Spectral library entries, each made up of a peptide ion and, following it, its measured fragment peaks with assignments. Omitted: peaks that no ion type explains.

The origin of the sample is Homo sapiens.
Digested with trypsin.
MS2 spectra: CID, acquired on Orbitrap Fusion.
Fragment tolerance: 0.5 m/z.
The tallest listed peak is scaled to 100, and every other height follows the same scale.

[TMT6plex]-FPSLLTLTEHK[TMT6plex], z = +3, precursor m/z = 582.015
376.3 43 y1
435.8 26 b6-H2O²⁺
444.9 29 b6²⁺
479.8 23 y6²⁺
535.9 22 y7²⁺
576.1 100 parent-H2O³⁺
674.3 95 b4
743.4 16 y4
787.5 84 b5
Probability correct: 0.90

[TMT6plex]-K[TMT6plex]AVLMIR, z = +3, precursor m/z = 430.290
175.1 12 y1
329.9 14 b2²⁺
379.5 23 b3²⁺
436.0 25 b4²⁺
501.6 100 b5²⁺
532.3 6 y4
558.1 48 b6²⁺
631.3 3 y5
702.3 5 y6
Probability correct: 0.99

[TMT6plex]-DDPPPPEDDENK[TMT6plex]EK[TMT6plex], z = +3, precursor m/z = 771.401
345.3 5 b1
376.3 3 y1
460.3 38 b2
461.2 5 b2+i
553.6 8 y5²⁺ or y10³⁺
611.0 8 y6²⁺
668.3 3 y7²⁺
733.2 2 y8²⁺
829.9 22 y10²⁺
878.5 12 y11²⁺
918.1 7 y12-H2O²⁺
927.1 100 y12²⁺
1658.9 2 y10
Probability correct: 0.99

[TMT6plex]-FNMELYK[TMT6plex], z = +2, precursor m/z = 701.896
349.3 16 a1
376.3 50 y1
491.3 34 b2
539.4 48 y2
594.4 19 a3
622.3 21 b3
652.4 56 y3
693.8 100 parent-NH3²⁺
751.2 51 b4
764.4 15 y4-NH3
781.4 26 y4
864.3 25 b5
912.2 17 y5
Probability correct: 0.99